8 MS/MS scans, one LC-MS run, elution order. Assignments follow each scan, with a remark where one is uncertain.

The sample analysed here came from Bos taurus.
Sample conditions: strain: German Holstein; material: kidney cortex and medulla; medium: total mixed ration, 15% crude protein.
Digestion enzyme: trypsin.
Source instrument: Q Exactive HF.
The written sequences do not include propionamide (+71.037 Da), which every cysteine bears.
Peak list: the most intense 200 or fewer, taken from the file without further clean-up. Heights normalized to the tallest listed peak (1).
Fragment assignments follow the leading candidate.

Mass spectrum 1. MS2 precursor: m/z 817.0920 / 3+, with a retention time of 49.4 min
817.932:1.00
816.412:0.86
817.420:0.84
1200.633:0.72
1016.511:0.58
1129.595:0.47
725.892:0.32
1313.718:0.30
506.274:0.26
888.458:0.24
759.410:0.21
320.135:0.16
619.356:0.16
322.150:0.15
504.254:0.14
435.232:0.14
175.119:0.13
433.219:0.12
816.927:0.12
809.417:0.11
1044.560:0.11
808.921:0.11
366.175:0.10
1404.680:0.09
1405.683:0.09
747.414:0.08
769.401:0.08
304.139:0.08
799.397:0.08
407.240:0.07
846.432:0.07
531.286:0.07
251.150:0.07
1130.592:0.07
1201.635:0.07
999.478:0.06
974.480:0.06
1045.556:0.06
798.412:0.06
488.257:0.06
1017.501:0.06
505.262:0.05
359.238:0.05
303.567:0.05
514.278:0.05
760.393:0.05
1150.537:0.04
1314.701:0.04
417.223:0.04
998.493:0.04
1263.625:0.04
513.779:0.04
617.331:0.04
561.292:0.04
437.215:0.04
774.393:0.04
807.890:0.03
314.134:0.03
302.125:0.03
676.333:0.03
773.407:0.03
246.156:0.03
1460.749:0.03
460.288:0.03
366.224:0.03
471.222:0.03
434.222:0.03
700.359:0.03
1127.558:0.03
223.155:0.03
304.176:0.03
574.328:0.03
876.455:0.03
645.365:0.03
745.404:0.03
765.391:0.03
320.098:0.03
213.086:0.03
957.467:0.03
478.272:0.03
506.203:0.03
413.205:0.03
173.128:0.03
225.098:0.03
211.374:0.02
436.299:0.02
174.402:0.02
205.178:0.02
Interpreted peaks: 175.119: y1+, 417.223: y3+, 504.254: y4+, 617.331: y5+, 759.410: y13++, 1404.680: b12+, 1016.511: b18++, 514.278: y9-NH3++, 974.480: y17-NH3++, 505.262: y4+ isotope, 1405.683: b12+ isotope
Peptide candidates:
1. QILETMQSDRTTISRALSQNR at M+1: toss-up

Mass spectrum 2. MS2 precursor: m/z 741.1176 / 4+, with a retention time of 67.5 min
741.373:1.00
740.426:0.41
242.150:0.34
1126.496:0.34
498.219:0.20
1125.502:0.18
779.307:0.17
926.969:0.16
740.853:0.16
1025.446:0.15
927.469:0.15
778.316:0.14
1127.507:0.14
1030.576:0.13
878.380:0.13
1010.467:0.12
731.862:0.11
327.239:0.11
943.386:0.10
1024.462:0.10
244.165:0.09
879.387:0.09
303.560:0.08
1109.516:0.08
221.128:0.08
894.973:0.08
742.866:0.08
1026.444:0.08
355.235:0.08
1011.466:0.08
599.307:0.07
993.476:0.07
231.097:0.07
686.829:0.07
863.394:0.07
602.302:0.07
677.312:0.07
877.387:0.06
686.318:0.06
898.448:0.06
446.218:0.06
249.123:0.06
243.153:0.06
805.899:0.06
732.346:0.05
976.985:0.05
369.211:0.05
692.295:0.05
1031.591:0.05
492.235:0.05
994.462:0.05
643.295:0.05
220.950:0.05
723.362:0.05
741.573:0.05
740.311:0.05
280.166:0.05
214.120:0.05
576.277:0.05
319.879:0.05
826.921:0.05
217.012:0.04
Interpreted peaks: 943.386: y7+, 686.318: y11++, 742.866: y12++, 898.448: y15++, 599.307: y15+++, 926.969: y16++, 863.394: b8+, 1010.467: b9+, 1109.516: b10+, 677.312: y11-H2O++, 894.973: y16-CH4SO++, 927.469: y16++ isotope, 1011.466: b9+ isotope
Peptide candidates:
1. VKGYEN(deam)GNFVGPTIISNVKPNM(ox)TCYK: likely
2. VKGYENGN(deam)FVGPTIISNVKPNM(ox)TCYK: long shot

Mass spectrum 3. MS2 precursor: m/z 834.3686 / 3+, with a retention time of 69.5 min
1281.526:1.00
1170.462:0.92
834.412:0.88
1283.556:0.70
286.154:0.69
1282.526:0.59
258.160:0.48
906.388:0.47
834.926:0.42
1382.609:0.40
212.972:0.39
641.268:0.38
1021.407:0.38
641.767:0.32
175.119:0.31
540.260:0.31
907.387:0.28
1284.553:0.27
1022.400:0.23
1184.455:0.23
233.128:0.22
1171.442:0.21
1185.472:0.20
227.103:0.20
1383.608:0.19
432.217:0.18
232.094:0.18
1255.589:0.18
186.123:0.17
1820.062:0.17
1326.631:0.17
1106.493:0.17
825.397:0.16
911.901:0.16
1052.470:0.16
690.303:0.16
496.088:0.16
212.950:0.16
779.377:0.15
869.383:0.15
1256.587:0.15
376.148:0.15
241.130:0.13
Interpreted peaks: 175.119: y1+, 432.217: y3+, 690.303: y5+, 906.388: y7+, 1021.407: y8+, 1184.455: y9+, 1281.526: y10+, 641.268: y10++, 232.094: b3+, 286.154: y2-H2O+, 376.148: internal PYD, 641.767: y10++ isotope, 907.387: y7+ isotope, 1282.526: y10+ isotope
Peptide candidates:
1. SSGLFTSPEIEAPYDSEEEQER at M+1: very likely

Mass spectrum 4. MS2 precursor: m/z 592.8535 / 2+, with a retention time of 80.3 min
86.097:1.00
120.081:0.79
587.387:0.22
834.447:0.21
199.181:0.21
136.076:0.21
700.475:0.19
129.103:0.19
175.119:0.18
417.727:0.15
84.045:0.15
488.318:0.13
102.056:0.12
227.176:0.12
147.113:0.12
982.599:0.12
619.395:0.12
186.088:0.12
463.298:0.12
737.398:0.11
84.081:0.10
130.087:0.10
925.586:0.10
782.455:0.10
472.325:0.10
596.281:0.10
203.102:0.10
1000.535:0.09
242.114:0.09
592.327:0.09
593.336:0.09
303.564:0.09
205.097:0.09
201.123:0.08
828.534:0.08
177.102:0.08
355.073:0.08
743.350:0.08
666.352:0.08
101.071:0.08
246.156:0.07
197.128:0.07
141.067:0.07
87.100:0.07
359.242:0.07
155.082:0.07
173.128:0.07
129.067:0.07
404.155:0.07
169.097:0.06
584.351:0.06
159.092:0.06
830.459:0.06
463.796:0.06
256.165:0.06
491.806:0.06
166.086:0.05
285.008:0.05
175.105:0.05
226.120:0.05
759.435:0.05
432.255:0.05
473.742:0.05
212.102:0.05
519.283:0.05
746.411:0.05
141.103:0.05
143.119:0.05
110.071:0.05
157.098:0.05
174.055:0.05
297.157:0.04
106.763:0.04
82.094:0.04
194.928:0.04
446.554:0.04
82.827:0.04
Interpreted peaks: 175.119: y1+, 488.318: y4+, 587.387: y5+, 700.475: y6+, 828.534: y8+, 925.586: y9+, 463.298: y9++, 982.599: y10+, 491.806: y10++, 203.102: b2+, 242.114: b3-H2O+, 175.105: a2+, 584.351: precursor-NH3++, 212.102: internal GPG, 226.120: internal PGA, 86.097: Imm-L/I, 87.100: Imm-L/I isotope, 463.796: y9++ isotope
Peptide candidates:
1. TTGPGALVSLLR: near certain

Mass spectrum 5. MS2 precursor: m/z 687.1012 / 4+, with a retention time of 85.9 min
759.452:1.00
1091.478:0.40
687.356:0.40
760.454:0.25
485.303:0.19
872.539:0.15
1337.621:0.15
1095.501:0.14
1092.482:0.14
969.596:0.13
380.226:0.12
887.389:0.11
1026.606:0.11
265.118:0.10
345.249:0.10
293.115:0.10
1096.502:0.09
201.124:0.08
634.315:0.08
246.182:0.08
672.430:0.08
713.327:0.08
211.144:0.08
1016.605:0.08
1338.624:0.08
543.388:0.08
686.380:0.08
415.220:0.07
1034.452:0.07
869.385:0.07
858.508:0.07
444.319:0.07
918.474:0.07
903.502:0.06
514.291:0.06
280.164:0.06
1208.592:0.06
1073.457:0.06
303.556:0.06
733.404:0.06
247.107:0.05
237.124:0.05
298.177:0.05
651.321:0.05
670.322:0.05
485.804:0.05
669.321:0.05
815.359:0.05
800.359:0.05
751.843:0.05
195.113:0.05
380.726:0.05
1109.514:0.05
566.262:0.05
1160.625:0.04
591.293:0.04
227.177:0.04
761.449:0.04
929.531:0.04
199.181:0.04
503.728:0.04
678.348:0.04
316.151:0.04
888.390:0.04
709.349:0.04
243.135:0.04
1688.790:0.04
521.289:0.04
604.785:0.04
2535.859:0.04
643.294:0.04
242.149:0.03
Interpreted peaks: 759.452: y7+, 380.226: y7++, 858.508: y8+, 929.531: y9+, 1095.501: b10+, 1208.592: b11+, 604.785: b11++, 1337.621: b12+, 669.321: b12++, 815.359: b14++, 503.728: b9-H2O++, 280.164: internal VPT-H2O, 298.177: internal VPT, 316.151: internal EVS, 380.726: y7++ isotope, 760.454: y7+ isotope, 1096.502: b10+ isotope, 1338.624: b12+ isotope
Peptide candidates:
1. VDIDDHTDLALEYEVSAVPTVLAMK at M+1: very likely

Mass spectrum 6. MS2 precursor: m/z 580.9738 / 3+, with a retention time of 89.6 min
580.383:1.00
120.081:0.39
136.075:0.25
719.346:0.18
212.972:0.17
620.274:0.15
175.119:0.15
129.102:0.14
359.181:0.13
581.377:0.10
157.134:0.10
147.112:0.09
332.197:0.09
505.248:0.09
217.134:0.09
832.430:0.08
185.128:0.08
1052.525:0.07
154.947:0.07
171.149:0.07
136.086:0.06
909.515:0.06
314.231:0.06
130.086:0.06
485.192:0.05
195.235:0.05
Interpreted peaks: 175.119: y1+, 505.248: y3+, 620.274: y4+, 719.346: y5+, 832.430: y6+, 1052.525: y8+, 185.128: b2+, 332.197: b3+, 359.181: y2-H2O+, 157.134: a2+, 120.081: Imm-F, 136.075: Imm-Y
Peptide candidates:
1. IAFLPFGYLVDQW(ox)R: likely

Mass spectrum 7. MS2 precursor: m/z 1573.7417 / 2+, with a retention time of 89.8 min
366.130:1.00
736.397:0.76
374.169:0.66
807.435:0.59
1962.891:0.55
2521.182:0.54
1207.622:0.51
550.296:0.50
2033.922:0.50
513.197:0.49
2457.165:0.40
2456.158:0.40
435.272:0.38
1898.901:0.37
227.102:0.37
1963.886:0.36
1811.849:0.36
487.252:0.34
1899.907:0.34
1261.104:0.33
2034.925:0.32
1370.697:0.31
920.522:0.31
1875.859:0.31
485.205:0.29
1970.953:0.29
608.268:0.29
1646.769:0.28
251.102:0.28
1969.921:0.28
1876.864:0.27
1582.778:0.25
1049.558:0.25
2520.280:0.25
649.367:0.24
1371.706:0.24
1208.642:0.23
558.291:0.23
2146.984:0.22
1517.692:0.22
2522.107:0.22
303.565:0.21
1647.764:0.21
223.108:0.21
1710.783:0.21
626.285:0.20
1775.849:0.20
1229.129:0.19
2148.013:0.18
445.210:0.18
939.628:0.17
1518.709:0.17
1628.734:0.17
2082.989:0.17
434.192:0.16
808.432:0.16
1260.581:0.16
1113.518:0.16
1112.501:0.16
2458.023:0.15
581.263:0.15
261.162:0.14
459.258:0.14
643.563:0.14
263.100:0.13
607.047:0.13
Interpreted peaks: 435.272: y3+, 550.296: y4+, 649.367: y5+, 736.397: y6+, 807.435: y7+, 920.522: y8+, 1049.558: y9+, 1207.622: y11+, 1370.697: y12+, 1646.769: y14+, 1875.859: y16+, 1962.891: y17+, 2033.922: y18+, 1260.581: y22++, 251.102: b2+, 366.130: b3+, 513.197: b4+, 626.285: b5+, 1628.734: b14+, 1582.778: y14-CH4SO+, 1898.901: y17-CH4SO+, 608.268: b5-H2O+, 223.108: a2+, 485.205: a4+, 227.102: internal PE, 263.100: internal DF, 374.169: internal PEF, 487.252: internal FLPE, 558.291: internal PEFLA, 808.432: y7+ isotope, 1371.706: y12+ isotope, 1647.764: y14+ isotope, 1876.864: y16+ isotope, 1899.907: y17-CH4SO+ isotope, 1963.886: y17+ isotope, 2034.925: y18+ isotope
Peptide candidates:
1. SYDFLPEFLASTQEM(ox)YSAELASVDFLR at M+1: near certain

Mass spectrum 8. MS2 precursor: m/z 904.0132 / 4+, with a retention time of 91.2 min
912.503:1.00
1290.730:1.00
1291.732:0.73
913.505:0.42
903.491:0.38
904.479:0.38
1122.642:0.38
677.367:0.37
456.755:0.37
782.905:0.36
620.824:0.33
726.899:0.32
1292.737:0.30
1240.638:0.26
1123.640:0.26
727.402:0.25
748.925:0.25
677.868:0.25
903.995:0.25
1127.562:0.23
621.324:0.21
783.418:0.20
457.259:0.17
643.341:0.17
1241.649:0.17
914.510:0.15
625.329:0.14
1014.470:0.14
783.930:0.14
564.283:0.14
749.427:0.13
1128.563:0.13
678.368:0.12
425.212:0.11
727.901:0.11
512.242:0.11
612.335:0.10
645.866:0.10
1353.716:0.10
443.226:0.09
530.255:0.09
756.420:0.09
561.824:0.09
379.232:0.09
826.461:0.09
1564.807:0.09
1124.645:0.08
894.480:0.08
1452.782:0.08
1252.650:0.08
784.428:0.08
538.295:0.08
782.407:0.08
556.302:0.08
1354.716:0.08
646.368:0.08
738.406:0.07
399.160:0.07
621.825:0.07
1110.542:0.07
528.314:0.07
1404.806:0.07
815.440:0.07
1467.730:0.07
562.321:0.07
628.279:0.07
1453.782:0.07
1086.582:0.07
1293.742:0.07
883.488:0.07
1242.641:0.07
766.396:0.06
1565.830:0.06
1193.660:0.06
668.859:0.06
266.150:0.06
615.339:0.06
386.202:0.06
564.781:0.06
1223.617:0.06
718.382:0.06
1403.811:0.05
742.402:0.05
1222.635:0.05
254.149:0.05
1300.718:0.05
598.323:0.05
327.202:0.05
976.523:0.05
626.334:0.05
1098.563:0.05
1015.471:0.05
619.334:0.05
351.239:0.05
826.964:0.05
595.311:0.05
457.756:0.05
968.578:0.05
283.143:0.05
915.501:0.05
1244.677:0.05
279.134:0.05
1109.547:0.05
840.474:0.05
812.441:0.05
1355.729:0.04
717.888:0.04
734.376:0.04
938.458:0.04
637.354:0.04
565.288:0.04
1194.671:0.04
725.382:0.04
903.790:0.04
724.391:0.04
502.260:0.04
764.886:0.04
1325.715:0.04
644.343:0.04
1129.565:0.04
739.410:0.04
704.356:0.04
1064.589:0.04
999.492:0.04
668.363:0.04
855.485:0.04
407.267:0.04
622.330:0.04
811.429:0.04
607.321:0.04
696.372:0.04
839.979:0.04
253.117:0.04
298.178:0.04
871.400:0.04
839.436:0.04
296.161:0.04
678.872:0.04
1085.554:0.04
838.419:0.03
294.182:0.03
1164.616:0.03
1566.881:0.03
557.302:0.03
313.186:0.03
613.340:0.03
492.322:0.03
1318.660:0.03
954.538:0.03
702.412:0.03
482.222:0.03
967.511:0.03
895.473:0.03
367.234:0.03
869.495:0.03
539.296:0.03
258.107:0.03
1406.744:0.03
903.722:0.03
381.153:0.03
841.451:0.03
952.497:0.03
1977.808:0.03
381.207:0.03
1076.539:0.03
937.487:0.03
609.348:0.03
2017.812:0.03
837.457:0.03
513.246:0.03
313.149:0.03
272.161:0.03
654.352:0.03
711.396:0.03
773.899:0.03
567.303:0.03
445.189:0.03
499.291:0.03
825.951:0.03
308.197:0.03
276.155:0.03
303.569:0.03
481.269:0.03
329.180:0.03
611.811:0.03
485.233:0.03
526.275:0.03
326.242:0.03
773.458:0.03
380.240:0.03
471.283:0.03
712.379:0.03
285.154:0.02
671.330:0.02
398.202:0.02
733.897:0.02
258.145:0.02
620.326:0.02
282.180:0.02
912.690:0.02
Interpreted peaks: 276.155: y2+, 619.334: y5+, 815.440: y7+, 912.503: y8+, 456.755: y8++, 1122.642: y10+, 561.824: y10++, 1193.660: y11+, 1290.730: y12+, 645.866: y12++, 1403.811: y13+, 702.412: y13++, 313.186: b3+, 612.335: b6+, 1014.470: b10+, 1127.562: b11+, 1240.638: b12+, 1353.716: b13+, 1452.782: b14+, 258.145: y2-H2O+, 894.480: y8-H2O+, 637.354: y12-NH3++, 296.161: b3-NH3+, 482.222: b5-NH3+, 595.311: b6-NH3+, 766.396: b8-H2O+, 1109.547: b11-H2O+, 1110.542: b11-NH3+, 1222.635: b12-H2O+, 1223.617: b12-NH3+, 254.149: internal GLT-H2O, 258.107: internal AEG, 266.150: internal PAP, 272.161: internal GLT, 282.180: internal LPA, 294.182: internal PPV, 298.178: internal PVT, 308.197: internal PIP, 326.242: internal LLV, 329.180: internal GSAL, 379.232: internal LPAP, 407.267: internal IPPV, 457.259: y8++ isotope, 562.321: y10++ isotope, 613.340: b6+ isotope, 646.368: y12++ isotope, 913.505: y8+ isotope, 914.510: y8+ 2nd isotope, 1015.471: b10+ isotope, 1123.640: y10+ isotope, 1124.645: y10+ 2nd isotope, 1128.563: b11+ isotope, 1129.565: b11+ 2nd isotope, 1194.671: y11+ isotope, 1241.649: b12+ isotope, 1291.732: y12+ isotope, 1292.737: y12+ 2nd isotope, 1293.742: y12+ 3rd isotope, 1354.716: b13+ isotope, 1355.729: b13+ 2nd isotope, 1404.806: y13+ isotope, 1453.782: b14+ isotope
Peptide candidates:
1. QLAEGLTADDLLLVLISGGGSALLPAPIPPVTLEEK at M+2: very likely